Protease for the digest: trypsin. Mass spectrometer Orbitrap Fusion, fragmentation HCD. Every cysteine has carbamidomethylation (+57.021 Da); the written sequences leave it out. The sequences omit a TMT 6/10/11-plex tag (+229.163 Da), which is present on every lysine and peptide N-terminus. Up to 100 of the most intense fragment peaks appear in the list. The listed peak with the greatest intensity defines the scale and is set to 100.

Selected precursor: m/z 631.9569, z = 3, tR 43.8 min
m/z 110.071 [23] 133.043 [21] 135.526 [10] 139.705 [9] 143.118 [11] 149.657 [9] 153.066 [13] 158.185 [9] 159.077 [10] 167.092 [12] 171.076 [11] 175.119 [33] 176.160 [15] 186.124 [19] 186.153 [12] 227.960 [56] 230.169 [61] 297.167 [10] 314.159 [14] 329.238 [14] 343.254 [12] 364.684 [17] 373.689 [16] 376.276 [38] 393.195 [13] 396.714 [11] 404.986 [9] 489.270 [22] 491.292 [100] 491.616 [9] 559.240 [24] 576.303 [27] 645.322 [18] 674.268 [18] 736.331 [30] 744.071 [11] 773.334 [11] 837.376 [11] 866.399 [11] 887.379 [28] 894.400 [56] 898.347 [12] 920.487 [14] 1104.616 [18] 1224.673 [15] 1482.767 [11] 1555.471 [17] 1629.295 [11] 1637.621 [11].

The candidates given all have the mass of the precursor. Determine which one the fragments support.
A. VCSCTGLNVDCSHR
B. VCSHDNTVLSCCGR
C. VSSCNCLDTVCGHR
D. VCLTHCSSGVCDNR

Candidate A.

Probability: 99%
Assigned peaks: intact tag = 230.17 | b6 = 894.40 | y1 = 175.12 | b4 = 736.33 | y7 = 887.38 | b3 = 576.30 | y4 = 559.24 | imm. H = 110.07 | b2 = 489.27 | imm. C(cam) = 133.04 | y5 = 674.27 | b1 = 329.24 | b5 = 837.38 | y6 = 773.33